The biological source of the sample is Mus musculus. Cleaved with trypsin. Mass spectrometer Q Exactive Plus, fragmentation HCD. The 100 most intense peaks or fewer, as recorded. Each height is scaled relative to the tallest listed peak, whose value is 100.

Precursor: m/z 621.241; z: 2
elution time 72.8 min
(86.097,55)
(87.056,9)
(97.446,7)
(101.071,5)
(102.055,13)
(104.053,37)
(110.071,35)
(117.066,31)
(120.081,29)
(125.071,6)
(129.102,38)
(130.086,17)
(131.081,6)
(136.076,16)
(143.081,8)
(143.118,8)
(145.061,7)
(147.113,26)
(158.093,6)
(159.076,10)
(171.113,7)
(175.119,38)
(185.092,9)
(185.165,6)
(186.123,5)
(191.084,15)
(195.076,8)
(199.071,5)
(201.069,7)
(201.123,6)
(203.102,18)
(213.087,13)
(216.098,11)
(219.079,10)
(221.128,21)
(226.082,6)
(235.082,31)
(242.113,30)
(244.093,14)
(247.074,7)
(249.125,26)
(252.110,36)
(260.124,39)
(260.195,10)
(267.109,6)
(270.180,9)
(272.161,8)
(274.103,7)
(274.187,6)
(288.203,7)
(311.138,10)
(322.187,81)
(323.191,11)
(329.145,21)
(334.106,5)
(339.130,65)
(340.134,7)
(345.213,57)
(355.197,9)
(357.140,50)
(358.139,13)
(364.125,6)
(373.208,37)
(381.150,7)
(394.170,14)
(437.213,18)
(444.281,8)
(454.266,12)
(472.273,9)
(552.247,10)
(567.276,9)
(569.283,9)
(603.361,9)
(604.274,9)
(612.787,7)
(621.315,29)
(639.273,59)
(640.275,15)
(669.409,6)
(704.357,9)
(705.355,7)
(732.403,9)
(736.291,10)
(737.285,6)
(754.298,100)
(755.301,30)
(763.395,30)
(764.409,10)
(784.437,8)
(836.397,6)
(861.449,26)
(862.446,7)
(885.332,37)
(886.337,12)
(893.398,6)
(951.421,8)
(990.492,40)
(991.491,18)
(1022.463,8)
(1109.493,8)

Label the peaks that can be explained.
175.119 = y1 +R | 322.187 = y2 +F | 437.213 = y3 +D | 639.273 = y5 +SD | 754.298 = y6 +D | 885.332 = y7 +M | 213.087 = b2 +[-17.0265]-QT | 357.140 = b4 +GS | 158.093 = y1-NH3 | 311.138 = y5-H2O++ | 736.291 = y6-H2O | 195.076 = b2-H2O | 339.130 = b4-H2O | 185.092 = a2 | 242.113 = a3 | 329.145 = a4 | 334.106 = internal SMD | 101.071 = immonium Q | 104.053 = immonium M | 120.081 = immonium F | 323.191 = y2 M+1 | 340.134 = b4-H2O M+1 | 640.275 = y5 M+1 | 755.301 = y6 M+1 | 886.337 = y7 M+1

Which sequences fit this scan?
{"[-17.0265]-QTGSMDSDDFR": "firm"}